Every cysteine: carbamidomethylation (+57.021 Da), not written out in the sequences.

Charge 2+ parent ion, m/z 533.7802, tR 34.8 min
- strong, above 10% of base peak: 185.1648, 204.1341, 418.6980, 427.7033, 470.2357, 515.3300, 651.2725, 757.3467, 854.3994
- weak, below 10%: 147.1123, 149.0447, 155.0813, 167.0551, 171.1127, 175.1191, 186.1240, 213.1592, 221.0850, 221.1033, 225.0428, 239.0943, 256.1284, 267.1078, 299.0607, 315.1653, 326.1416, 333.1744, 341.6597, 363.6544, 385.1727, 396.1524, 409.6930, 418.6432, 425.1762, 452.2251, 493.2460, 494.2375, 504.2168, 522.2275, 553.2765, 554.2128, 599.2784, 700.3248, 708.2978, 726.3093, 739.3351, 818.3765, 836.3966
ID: LVPGTEHEGK, high
Calculated monoisotopic mass: 1065.5455 Da
Protein match: Superoxide dismutase (B9G79_07175, A0A1Z3N7C8)
Peaks accounted for:
y1 147.1123
y2 204.1341
y3 333.1744
y4 470.2357
y5 599.2784
y6 700.3248
y7 757.3467
y8 854.3994
y8^2 427.7033
b2 213.1592
y2-H2O 186.1240
y3-H2O 315.1653
y4-H2O 452.2251
y6-H2O^2 341.6597
y7-H2O 739.3351
y8-H2O 836.3966
y8-H2O^2 418.6980
a2 185.1648
internal PG 155.0813
internal PGT 256.1284
internal EH 267.1078
internal PGTE 385.1727
internal EHE 396.1524
internal GTEH 425.1762
internal PGTEH 522.2275
internal PGTEHE 651.2725

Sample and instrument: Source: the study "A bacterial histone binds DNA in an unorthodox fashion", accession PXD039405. Sample details: organism: Bdellovibrio bacteriovorus; material: cells; extract: whole cell extract; method: Q Exactive, HCD, 120 min gradient. Proteins were subjected to digestion with trypsin. Spectra were acquired by HCD fragmentation.